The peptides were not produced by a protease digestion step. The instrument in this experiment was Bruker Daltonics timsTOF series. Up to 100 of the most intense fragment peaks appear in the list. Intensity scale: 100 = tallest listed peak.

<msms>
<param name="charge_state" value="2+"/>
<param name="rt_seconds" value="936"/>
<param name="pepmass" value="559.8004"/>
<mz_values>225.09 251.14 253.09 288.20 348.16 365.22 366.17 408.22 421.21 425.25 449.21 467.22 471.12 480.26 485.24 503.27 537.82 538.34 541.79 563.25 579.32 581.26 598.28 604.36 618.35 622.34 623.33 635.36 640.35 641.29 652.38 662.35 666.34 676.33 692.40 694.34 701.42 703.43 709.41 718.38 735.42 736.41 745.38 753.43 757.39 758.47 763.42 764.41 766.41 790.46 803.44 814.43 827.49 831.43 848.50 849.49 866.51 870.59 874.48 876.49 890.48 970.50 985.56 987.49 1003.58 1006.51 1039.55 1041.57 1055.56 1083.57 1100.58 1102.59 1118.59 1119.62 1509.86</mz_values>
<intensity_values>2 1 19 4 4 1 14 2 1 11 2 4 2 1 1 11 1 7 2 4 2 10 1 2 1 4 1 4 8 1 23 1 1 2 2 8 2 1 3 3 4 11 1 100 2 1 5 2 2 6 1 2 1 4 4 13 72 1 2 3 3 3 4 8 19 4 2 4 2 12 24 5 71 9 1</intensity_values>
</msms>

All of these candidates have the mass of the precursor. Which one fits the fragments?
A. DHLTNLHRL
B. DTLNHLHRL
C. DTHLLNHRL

Option A. Number of matched b and y ions: 13 for A, 8 for B and 8 for C.

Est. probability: 99%
Assignments:
y2	288.20
y3	425.25
y4	538.34
y5	652.38
y6	753.43
y7	866.51
y8	1003.58
b2	253.09
b3	366.17
b4	467.22
b5	581.26
b6	694.34
b8	987.49
y3-NH3	408.22
y5-NH3	635.36
y6-H2O	735.42
y6-NH3	736.41
y7-H2O	848.50
y7-NH3	849.49
y8-H2O	985.56
b3-H2O	348.16
b4-H2O	449.21
b5-H2O	563.25
b6-H2O	676.33
b8-NH3	970.50
b8-H2O++	485.24
a2	225.09
a6	666.34
prec	1118.59
internal HL	251.14